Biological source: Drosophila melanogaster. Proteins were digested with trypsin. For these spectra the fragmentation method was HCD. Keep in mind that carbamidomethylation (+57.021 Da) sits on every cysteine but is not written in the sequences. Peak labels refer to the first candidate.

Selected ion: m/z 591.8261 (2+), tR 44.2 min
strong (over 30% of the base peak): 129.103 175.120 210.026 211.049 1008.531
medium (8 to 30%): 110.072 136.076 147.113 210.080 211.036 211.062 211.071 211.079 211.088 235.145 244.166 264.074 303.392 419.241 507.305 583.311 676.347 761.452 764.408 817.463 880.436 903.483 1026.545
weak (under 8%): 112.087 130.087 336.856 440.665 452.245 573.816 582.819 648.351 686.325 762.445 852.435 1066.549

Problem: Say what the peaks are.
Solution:
175.120: y1 +R
507.305: y4 +GFK
764.408: y6 +QE
419.241: b3 +VYR
676.347: b5 +QE
880.436: b7 +GF
1008.531: b8 +K
903.483: y7-17
452.245: y7-17^2
1066.549: y8-17
235.145: a2
648.351: a5
852.435: a7
582.819: precursor-18^2
583.311: precursor-17^2
112.087: immonium R-17
136.076: immonium Y

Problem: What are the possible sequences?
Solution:
  VYRQEGFKR - 95%